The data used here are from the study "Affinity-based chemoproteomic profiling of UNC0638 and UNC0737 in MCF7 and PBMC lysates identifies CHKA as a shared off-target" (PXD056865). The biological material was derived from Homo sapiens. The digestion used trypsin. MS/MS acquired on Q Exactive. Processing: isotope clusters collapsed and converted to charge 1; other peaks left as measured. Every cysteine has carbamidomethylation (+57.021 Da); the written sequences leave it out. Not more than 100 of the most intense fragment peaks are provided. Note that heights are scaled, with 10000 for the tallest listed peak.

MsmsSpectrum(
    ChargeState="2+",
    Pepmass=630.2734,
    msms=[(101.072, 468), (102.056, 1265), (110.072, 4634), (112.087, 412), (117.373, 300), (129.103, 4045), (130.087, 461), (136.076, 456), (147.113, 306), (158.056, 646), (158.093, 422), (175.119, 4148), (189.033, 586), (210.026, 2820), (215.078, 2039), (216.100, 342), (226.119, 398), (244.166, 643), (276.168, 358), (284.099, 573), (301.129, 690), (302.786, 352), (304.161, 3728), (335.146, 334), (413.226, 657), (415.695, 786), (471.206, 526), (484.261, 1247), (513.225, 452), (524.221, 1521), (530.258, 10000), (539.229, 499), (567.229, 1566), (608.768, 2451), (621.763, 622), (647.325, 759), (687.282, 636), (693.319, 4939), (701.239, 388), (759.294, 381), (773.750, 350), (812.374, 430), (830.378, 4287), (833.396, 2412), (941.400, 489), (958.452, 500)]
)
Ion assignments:
175.119,y1
304.161,y2
530.258,y4
693.319,y5
830.378,y6
415.695,y6++
958.452,y7
158.056,b2
215.078,b3
567.229,b6
158.093,y1-NH3
513.225,y4-NH3
812.374,y6-H2O
941.400,y7-NH3
471.206,y7-NH3++
284.099,b4-H2O
539.229,a6
621.763,prec-NH3++
216.100,int(SQ)
301.129,int(HY)
101.072,imm. Q
102.056,imm. E
110.072,imm. H
112.087,imm. R-NH3
136.076,imm. Y
Best candidate: [Carbamyl]-GGGSQHYPEER
Match confidence: strong
Modifications: carbamylation on the N-terminus
Calculated monoisotopic mass: 1258.5327 Da
Precursor error: -0.3 ppm
Bonds covered: 8 of 10
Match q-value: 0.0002
From protein: SAFB-like transcription modulator (SLTM, Q9NWH9)
Residues: 941-951
Order not shown by the fragments: G1-G2, P8-E9